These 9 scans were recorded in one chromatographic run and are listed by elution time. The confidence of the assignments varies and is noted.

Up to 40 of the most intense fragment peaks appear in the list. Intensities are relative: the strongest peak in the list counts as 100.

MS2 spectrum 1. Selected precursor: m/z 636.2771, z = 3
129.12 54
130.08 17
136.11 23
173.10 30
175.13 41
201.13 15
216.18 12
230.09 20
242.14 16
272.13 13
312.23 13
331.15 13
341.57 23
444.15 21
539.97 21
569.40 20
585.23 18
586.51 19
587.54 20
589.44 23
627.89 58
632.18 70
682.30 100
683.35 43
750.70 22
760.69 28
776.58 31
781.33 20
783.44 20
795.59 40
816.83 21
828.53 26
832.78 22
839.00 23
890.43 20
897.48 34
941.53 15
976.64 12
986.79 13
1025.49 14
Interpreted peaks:
  175.13 y1 +R
  312.23 y2 +H
  585.23 y5 +GSE
  682.30 y6 +P
  783.44 y7 +T
  897.48 y8 +N
  1025.49 y9 +Q
  795.59 y15(2+)
  839.00 y16(2+) +S
  230.09 b3 +GGD
  683.35 y6+i
Sequences that fit:
1. GGDSGSCVAFQNTPGSEHR picked at isotope +1: firm
Chemical formula: C76H116N26O30S
Observed mass: 1905.809 Da (M+1 peak)

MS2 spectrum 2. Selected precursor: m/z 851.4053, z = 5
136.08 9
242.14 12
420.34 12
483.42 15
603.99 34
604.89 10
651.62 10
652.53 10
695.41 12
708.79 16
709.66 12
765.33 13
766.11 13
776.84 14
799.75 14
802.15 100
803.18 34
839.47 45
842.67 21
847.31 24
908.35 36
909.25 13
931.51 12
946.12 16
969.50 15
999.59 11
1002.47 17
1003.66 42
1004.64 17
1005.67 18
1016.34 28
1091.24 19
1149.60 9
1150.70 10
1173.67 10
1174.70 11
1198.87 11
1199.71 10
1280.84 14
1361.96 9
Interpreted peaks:
  839.47 y7
  420.34 y7(2+)
  1002.47 y8 +Y
  1149.60 y9 +F
  1091.24 y19(2+)
  1198.87 y21(2+) +SQ
  799.75 y21(3+)
  1361.96 y23(2+) +YY
  908.35 y23(3+)
  946.12 y24(3+) +L
  242.14 b2 +IQ
  603.99 b10(2+)
  708.79 b12(2+) +PL
  765.33 b13(2+) +L
  1150.70 b20(2+)
  136.08 Y immonium
Sequences that fit:
1. IQHSMHYGHDPLLYYSQTAGHILSSQHFYPQHSSQR picked at isotope +2: tentative
2. IQHSMHYGHDPLLYYSQ(deam)TAGHILSSQHFYPQHSSQR picked at isotope +1: speculative
3. IQHSMHYGHDPLLYYSQTAGHILSSQ(deam)HFYPQHSSQR picked at isotope +1: speculative
The extra dalton could be deamidation or an isotope peak.
Observed mass: 4251.990 Da (M+2 peak)

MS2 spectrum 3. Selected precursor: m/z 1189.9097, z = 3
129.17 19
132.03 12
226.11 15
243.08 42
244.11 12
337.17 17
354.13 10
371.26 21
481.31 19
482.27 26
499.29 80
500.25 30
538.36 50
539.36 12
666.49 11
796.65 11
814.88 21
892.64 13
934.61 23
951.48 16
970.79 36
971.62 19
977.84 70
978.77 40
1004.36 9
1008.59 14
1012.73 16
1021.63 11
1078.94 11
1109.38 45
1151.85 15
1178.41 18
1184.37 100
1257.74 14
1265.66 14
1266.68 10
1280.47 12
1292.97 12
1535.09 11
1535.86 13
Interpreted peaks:
  538.36 y4
  666.49 y5 +K
  951.48 y8 +GVE
  1008.59 y9 +G
  1265.66 y11 +QE
  970.79 y16(2+)
  1292.97 y22(2+)
  1535.09 y26(2+)
  243.08 b2 +NQ
  371.26 b3 +K
  499.29 b4 +Q
  1012.73 b17(2+)
  129.17 y1-H2O
  934.61 y8-NH3
  226.11 b2-NH3
  481.31 b4-H2O
  482.27 b4-NH3
  354.13 b3-NH3 or b6-H2O(2+)
  1151.85 b19(2+) or y29(3+)
  1280.47 b11-NH3 or b21(2+)
  500.25 b4+i
  539.36 y4+i
  1266.68 y11+i
Sequences that fit:
1. NQKQPEEEAENTKTPWLYDQEGGVEKPFFK picked at isotope +1: tentative
2. NQKQPEEEAEN(deam)TKTPWLYDQEGGVEKPFFK: speculative
Observed mass: 3566.707 Da (M+1 peak)

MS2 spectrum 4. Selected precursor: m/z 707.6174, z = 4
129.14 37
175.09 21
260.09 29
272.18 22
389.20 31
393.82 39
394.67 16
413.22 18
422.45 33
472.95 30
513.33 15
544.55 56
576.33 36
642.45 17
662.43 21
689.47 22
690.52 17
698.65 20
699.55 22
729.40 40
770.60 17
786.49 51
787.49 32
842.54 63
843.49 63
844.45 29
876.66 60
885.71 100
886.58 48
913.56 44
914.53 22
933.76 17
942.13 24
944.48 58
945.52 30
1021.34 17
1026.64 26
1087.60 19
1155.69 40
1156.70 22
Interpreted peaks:
  175.09 y1 +R
  413.22 y3 +TH
  576.33 y4 +Y
  689.47 y5 +L
  786.49 y6 +P
  393.82 y6(2+)
  843.49 y7 +G
  422.45 y7(2+)
  944.48 y8 +T
  472.95 y8(2+)
  885.71 b16(2+)
  942.13 b17(2+) +I
  662.43 b18(3+) +T
  1021.34 b19(2+) +G
  876.66 b16-H2O(2+)
  642.45 a6
  513.33 a5 or y14(3+)
  787.49 y6+i
  844.45 y7+i
  945.52 y8+i
Sequences that fit:
1. KLLEGEETRFSTFSGSITGPLYTHR picked at isotope +1: good
Chemical formula: C126H196N34O40
Observed mass: 2826.440 Da (M+1 peak)

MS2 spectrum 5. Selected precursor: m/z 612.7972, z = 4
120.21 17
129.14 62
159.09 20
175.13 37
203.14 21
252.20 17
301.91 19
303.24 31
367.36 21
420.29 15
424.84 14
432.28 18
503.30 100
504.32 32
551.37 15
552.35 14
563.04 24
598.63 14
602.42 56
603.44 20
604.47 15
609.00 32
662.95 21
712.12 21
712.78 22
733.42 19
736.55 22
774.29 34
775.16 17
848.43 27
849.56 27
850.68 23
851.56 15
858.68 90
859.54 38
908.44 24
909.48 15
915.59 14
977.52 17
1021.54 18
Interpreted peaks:
  175.13 y1 +R
  609.00 y10(2+)
  203.14 a2
Sequences that fit:
1. TESPCPDEADDALPRVPEPRPR picked at isotope +1: tentative
Observed mass: 2447.160 Da (M+1 peak)

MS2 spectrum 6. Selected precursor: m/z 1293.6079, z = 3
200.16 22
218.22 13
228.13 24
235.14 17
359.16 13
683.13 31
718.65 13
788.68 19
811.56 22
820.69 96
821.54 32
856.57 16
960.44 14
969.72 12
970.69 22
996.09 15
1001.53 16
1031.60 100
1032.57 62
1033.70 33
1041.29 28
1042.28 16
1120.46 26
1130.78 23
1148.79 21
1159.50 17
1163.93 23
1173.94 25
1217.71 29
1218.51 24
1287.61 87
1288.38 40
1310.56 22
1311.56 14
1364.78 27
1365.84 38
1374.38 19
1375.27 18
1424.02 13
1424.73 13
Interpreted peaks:
  218.22 y2 +AK
  1031.60 y10
  1130.78 y11 +V
  1364.78 y13 +PH
  683.13 y13(2+)
  811.56 y16(2+) +GEA
  1173.94 y32(3+)
  1217.71 y33(3+) +M
  228.13 b2 +NI
  359.16 b3 +M
  856.57 b14(2+)
  1374.38 b24(2+)
  1424.02 b25(2+) +V
  200.16 a2 or y2-H2O
  718.65 y14(2+) or b12-H2O(2+)
  1032.57 y10+i
Sequences that fit:
1. NIMTQQKDSFEMEEVQSTEGEAPHVPATCQLSLAK picked at isotope +2: tentative
2. NIMTQ(deam)QKDSFEMEEVQSTEGEAPHVPATCQLSLAK picked at isotope +1: speculative
3. NIMTQQ(deam)KDSFEMEEVQSTEGEAPHVPATCQLSLAK picked at isotope +1: speculative
4. NIMTQQKDSFEMEEVQ(deam)STEGEAPHVPATCQLSLAK picked at isotope +1: speculative
The extra dalton could be deamidation or an isotope peak.
Observed mass: 3877.802 Da (M+2 peak)

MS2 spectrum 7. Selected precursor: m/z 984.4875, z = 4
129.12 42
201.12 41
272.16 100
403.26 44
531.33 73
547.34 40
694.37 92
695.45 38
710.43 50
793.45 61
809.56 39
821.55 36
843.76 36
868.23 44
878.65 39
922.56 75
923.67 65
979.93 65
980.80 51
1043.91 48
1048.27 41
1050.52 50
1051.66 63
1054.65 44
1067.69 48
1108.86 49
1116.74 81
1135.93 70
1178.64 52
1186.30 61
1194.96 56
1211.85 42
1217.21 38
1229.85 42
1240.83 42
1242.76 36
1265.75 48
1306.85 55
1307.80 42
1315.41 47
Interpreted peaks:
  272.16 y2 +PR
  403.26 y3 +M
  531.33 y5 +GA
  694.37 y6 +Y
  793.45 y7 +V
  922.56 y8 +E
  1050.52 y9 +Q
  1178.64 y10 +Q
  1306.85 y11 +Q
  821.55 b15(2+)
  1051.66 b19(2+)
  1229.85 b22(2+) +EVQ
  979.93 precursor-H2O(4+)
  695.45 y6+i
  1307.80 y11+i
Sequences that fit:
1. LKDINKVAEDLESEGLM(ox)AEEVQAVQQQEVYGAMPR picked at isotope +1: fair
Observed mass: 3933.921 Da (M+1 peak)

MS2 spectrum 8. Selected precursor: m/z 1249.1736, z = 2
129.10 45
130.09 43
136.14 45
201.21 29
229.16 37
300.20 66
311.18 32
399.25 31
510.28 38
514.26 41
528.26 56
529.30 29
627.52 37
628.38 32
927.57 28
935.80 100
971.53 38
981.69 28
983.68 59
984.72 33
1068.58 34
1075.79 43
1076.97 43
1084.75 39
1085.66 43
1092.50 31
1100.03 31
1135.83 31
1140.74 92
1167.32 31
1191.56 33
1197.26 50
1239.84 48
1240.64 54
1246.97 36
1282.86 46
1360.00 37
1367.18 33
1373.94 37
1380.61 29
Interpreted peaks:
  971.53 y9
  1084.75 y10 +I
  935.80 y17(2+)
  229.16 b2 +EV
  300.20 b3 +A
  528.26 b5 +ID
  129.10 y1-H2O
  510.28 b5-H2O
  201.21 a2
  1239.84 precursor-H2O(2+)
Sequences that fit:
1. EVAIDVPNVSWSDIGGLENIKLK picked at isotope +1: good
Chemical formula: C112H182N28O36
Observed mass: 2496.333 Da (M+1 peak)

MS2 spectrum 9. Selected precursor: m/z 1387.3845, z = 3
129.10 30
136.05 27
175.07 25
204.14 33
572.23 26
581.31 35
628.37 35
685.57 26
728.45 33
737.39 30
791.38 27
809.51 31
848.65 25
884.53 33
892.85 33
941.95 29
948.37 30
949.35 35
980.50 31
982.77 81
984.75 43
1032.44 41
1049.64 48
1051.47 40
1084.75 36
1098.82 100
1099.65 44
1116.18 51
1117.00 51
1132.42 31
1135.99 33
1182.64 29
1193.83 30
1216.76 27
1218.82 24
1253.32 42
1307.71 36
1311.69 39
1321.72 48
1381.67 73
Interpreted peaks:
  204.14 y2 +GK
  581.31 y5 +TYL
  809.51 y7 +LD
  982.77 y18(2+)
  1032.44 y19(2+) +V
  1132.42 y21(2+) +AE
  1253.32 y23(2+) +IE
  728.45 b6
  685.57 b12(2+)
  884.53 b16(2+)
  949.35 b17(2+) +E
  984.75 b18(2+) +A
  1098.82 b20(2+) +EV
  1182.64 b22(2+) +PA
  1193.83 b33(3+)
  129.10 y1-H2O
  791.38 y7-H2O
  572.23 a5
  136.05 Y immonium
Sequences that fit:
1. LYSVHQEGNKNVGLDIEAEVPAVKDMLEASILDTYLGK picked at isotope +1: fair
2. LYSVHQEGNKN(deam)VGLDIEAEVPAVKDMLEASILDTYLGK: speculative
The extra dalton could be deamidation or an isotope peak.
Observed mass: 4159.132 Da (M+1 peak)

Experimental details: Origin (species): Mus musculus. Conditions of this sample: strain: TX1072 female embryonic stem cell line or derived clone; material: embryonic stem cell nuclear extract; extract: anti-FLAG immunoprecipitation, on-bead digest. Cleaved with trypsin. Recorded with HCD fragmentation (instrument: Orbitrap Fusion). Fragments were measured at unit resolution, so match them within 0.5 m/z.